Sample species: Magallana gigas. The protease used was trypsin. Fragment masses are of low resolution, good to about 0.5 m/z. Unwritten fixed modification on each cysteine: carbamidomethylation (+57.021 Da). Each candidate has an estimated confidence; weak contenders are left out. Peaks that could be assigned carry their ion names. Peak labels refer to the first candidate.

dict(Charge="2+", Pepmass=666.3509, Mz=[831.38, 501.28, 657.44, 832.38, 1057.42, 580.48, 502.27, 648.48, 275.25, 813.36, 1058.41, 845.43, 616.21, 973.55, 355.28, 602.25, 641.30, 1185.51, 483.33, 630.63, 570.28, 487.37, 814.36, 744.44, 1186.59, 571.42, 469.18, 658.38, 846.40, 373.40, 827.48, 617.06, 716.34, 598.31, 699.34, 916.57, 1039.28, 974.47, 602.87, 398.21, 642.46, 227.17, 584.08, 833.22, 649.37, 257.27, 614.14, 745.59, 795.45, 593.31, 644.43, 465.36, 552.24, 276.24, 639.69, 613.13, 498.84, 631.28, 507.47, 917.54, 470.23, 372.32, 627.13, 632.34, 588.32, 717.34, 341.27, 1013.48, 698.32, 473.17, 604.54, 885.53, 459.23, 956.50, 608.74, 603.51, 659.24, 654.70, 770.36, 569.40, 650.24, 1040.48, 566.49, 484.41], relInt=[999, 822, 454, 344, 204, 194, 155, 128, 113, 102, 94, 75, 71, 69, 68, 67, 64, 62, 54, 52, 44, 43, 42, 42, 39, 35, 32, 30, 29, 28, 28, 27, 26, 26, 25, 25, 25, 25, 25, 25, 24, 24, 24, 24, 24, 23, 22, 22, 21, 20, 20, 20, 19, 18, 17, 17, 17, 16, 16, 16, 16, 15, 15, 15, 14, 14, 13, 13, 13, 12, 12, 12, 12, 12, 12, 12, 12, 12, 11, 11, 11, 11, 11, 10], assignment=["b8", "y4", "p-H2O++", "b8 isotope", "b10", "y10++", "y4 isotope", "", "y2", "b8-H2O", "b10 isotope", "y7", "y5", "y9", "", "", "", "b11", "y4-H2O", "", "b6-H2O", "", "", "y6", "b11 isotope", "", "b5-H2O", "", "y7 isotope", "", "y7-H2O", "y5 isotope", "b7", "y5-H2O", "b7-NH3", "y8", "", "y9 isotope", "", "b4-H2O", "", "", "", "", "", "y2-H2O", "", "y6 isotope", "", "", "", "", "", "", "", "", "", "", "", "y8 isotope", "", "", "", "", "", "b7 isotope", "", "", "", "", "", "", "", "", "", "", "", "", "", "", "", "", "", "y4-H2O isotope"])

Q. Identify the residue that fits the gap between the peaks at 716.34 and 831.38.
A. A difference of 115.04 is observed; it matches aspartate (D), residue mass 115.03.

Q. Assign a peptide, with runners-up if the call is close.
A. {"ATWGATKDPEKK": "99%"}